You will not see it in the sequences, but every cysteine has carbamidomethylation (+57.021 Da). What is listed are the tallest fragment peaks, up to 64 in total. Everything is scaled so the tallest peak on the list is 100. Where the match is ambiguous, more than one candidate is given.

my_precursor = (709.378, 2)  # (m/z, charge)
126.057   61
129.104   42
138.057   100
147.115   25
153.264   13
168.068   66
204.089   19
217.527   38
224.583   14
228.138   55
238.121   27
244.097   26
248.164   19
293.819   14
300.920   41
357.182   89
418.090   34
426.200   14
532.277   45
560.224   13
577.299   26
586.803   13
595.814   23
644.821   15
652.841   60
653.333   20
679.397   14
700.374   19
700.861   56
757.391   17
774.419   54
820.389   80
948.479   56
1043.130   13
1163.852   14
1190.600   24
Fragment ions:
m/z 147.115: y1+ +K
m/z 248.164: y2+ +T
m/z 577.299: y5+ +SQN
m/z 820.389: y7+ +NE
m/z 948.479: y8+ +K
m/z 595.814: y10++ +EL
m/z 652.841: y11++ +N
m/z 228.138: b2+ +IN
m/z 357.182: b3+ +E
m/z 129.104: y1-H2O+
m/z 586.803: y10-H2O++
m/z 700.374: p-H2O++
m/z 700.861: p-NH3++
Candidate sequences:
1. INELKNESQNTK - 0.99
Intensity explained: 45%
Bonds covered: 8 of 11
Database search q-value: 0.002
Order not fixed by the main ion series: N6-E7, S8-N10

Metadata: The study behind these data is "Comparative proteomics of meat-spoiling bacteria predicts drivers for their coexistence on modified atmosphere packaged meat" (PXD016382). Peptides were produced with trypsin as the protease. Tandem mass spectra were obtained on Q Exactive HF-X by means of HCD fragmentation.